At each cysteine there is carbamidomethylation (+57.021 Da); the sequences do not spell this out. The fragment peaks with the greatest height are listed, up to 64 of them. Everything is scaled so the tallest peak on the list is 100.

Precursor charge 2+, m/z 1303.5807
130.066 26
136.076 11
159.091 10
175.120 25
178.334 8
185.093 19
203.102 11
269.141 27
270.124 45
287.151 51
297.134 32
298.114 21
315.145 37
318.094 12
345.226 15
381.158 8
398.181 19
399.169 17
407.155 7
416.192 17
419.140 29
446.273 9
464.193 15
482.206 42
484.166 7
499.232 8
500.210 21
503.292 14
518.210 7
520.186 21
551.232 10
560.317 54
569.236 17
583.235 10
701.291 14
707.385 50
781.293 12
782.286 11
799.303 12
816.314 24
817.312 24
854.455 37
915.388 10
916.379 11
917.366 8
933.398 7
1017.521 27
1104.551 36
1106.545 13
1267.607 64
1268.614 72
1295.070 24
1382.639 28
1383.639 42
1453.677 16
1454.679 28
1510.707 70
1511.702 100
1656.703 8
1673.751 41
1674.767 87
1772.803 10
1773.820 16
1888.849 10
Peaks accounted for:
175.12	y1 +R
345.23	y3 +GL
446.27	y4 +T
503.29	y5 +G
560.32	y6 +G
707.39	y7 +F
854.46	y8 +F
1017.52	y9 +Y
1104.55	y10 +S
1267.61	y11 +Y
1382.64	y12 +D
1453.68	y13 +A
1510.71	y14 +G
1673.75	y15 +Y
315.15	b2 +QW
416.19	b3 +T
933.40	b8
297.13	b2-H2O
398.18	b3-H2O
399.17	b3-NH3
499.23	b4-H2O
500.21	b4-NH3
701.29	b6-H2O
816.31	b7-H2O
817.31	b7-NH3
915.39	b8-H2O
916.38	b8-NH3
287.15	a2
1295.07	parent-NH3 2+
185.09	int. TT-H2O
203.10	int. TT
318.09	int. SDD
407.16	int. YGAD
419.14	int. TSDD
136.08	immonium Y
159.09	immonium W
1268.61	y11 isotope
1383.64	y12 isotope
1511.70	y14 isotope
Likeliest peptide: QWTTSDDVYGADYSYFFGGTGLR
Match confidence: high
Could also be: nothing close
Backbone bonds with an ion: 16 of 22 | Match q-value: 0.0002 | Protein: Porin, putative (VC_1854, Q9KQZ3) | Protein positions: 130-152 | Neutral mass: 2605.147 Da | Residues whose order the peaks leave open: Q1-W2, T4-V8, G21-L22

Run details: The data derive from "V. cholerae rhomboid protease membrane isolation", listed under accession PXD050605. Species sampled: Vibrio cholerae O1 biovar El Tor str. N16961. Recorded for this sample: strain: N16961; material: membrane fraction; fraction: gel band 10. The digesting enzyme was trypsin. The spectra were recorded on Orbitrap Fusion Lumos.